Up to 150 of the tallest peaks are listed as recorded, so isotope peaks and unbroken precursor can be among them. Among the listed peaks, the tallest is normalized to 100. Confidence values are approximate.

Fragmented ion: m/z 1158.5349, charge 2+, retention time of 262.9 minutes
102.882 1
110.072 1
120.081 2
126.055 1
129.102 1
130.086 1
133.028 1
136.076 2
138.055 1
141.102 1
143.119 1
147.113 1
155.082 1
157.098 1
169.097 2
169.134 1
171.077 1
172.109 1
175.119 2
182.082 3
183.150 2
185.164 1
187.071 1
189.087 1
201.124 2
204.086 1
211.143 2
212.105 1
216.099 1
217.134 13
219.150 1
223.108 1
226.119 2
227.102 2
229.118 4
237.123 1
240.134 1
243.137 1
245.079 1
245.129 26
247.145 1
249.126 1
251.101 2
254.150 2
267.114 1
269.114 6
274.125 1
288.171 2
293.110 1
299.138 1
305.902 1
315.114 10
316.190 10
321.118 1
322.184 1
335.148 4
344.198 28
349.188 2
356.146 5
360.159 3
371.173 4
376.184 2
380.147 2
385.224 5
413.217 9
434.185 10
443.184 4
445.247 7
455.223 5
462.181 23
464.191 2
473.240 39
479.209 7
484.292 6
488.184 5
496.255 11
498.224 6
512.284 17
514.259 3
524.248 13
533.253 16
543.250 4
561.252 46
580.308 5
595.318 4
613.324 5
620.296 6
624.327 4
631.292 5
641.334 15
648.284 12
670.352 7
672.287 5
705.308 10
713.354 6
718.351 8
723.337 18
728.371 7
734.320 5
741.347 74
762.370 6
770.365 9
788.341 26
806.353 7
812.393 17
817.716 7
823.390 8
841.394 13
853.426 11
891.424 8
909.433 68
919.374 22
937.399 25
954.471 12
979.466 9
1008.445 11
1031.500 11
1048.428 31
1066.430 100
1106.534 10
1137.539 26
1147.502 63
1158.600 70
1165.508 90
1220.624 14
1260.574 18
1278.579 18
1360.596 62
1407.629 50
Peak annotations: 182.082 y1 +Y | 269.114 y2 +S | 741.347 y6 | 812.393 y7 +A | 909.433 y8 +P | 155.082 b2 +PG | 315.114 b3 +C(cam) | 462.181 b4 +F | 561.252 b5 +V | 648.284 b6 +S | 705.308 b7 +G | 806.353 b8 +T | 937.399 b9 +M | 1066.430 b10 +E | 1165.508 b11 +V | 1278.579 b12 +L | 1407.629 b13 +E | 251.101 y2-H2O | 380.147 y3-H2O | 479.209 y4-H2O | 723.337 y6-H2O | 891.424 y8-H2O | 788.341 b8-H2O | 919.374 b9-H2O | 1048.428 b10-H2O | 1147.502 b11-H2O | 1260.574 b12-H2O | 434.185 a4 | 533.253 a5 | 141.102 int. PA-CO | 169.097 int. PA | 201.124 int. EV-CO | 217.134 int. PF-CO | 219.150 int. FV-CO | 227.102 int. EP | 229.118 int. EV | 245.129 int. PF | 247.145 int. FV | 344.198 int. PFV | 360.159 int. MEV | 413.217 int. PAPF | 473.240 int. PFVE | 512.284 int. PAPFV | 641.334 int. PAPFVE | 120.081 imm F | 136.076 imm Y
Putative IDs:
1. PGC(cam)FVSGTMEVLEPAPFVESY (0.99)
Mods: carbamidomethylation on C3; Formula: C105H154N22O33S2; Precursor mass error: +2.7 ppm; Intensity explained: 66%; Bond coverage: 16 of 20; Source protein: Ribosomal protein L21, putative (BN1205_006195, A0A125YMU1); Order not shown by the fragments: P1-G2, P16-E19

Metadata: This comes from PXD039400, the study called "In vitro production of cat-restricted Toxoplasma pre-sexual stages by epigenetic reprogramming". The study's record names Homo sapiens and Toxoplasma gondii RH. Recorded for this sample: strain: RH AP2XII-1 mAID / AP2XI-2 mAID; material: infected human foreskin fibroblast cells; genotype: AP2XII-1 and AP2XI-2 conditional double knockdown (auxin-inducible degron); treatment: indole-3-acetic acid (AP2 depletion); time: 48 h; medium: DMEM with 10% fetal bovine serum. Protease: trypsin. Data were collected on Q Exactive HF.